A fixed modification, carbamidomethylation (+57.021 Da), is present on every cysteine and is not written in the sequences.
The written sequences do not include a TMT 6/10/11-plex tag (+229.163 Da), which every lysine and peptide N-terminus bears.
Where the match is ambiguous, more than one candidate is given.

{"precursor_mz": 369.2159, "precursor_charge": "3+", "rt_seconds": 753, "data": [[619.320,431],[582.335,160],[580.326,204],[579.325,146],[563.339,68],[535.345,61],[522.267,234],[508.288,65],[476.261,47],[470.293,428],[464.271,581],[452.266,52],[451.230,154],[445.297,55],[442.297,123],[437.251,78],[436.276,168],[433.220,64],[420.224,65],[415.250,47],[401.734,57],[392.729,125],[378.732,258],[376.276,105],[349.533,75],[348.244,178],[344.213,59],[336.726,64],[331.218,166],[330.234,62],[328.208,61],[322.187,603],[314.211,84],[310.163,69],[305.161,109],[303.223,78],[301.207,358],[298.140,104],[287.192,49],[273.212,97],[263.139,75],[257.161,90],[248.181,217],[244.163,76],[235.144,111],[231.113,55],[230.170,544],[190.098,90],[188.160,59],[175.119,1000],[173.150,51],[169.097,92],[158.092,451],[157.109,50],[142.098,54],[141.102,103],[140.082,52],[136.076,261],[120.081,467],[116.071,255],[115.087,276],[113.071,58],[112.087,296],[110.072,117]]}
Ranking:
* TRPAEFR 0.99
PTMs: only the fixed ones
Observed mass: 1104.626 Da
Order not shown by the fragments: none
Fragment matches: 175.119 y1; 322.187 y2; 451.230 y3; 522.267 y4; 619.320 y5; 310.163 y5++; 331.218 b1; 244.163 b2++; 328.208 b4++; 392.729 b5++; 157.109 y1-H2O; 158.092 y1-NH3; 305.161 y2-NH3; 433.220 y3-H2O; 470.293 b2-NH3; 303.223 a1; 141.102 internal PA-CO; 169.097 internal PA; 298.140 internal PAE; 112.087 imm(R-NH3); 120.081 imm(F); 230.170 whole tag

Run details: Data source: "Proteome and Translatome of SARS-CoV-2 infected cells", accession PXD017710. The origin of the sample is Homo sapiens. Experimental condition: run type: fraction series; material: cells; fraction: 4. Protein digestion was performed with trypsin. These are HCD spectra acquired on Q Exactive HF.